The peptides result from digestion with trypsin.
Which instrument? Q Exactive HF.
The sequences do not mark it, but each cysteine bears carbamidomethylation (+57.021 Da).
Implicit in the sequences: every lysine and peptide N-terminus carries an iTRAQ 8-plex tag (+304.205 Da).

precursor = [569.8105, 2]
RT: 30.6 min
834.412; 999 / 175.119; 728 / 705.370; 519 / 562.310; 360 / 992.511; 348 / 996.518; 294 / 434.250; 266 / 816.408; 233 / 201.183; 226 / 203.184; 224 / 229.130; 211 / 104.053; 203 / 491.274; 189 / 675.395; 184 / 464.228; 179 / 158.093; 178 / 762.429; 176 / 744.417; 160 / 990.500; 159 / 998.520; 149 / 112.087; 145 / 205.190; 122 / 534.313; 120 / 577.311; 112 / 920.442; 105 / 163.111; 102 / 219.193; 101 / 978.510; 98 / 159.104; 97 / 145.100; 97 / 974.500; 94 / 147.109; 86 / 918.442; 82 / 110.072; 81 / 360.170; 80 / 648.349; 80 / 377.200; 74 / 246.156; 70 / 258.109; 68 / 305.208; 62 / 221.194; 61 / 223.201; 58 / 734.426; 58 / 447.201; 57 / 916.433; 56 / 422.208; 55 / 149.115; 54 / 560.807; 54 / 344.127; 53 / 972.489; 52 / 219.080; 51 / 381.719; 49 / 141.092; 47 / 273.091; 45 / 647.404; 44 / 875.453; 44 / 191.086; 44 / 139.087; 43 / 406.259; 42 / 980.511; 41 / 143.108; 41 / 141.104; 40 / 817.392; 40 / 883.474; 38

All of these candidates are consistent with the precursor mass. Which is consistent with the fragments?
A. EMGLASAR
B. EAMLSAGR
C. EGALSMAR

Option C. Tally of matched b and y ions: 4 for A, 3 for B and 12 for C.

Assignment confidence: secure
Identified fragments: y(1) +R (175.119), y(2) +A (246.156), y(3) +M (377.200), y(4) +S (464.228), y(5) +L (577.311), y(6) +A (648.349), y(7) +G (705.370), b(1) +E (434.250), b(2) +G (491.274), b(3) +A (562.310), b(4) +L (675.395), b(5) +S (762.429), y(1)-NH3 (158.093), y(2)-NH3 (229.130), y(3)-NH3 (360.170), y(4)-NH3 (447.201), b(5)-H2O (744.417), b(6)-H2O (875.453), a(1) (406.259), a(3) (534.313), a(4) (647.404), prec-H2O++ (560.807), internal-SM-CO (191.086), internal-SM (219.080), immonium M (104.053), immonium R-NH3 (112.087)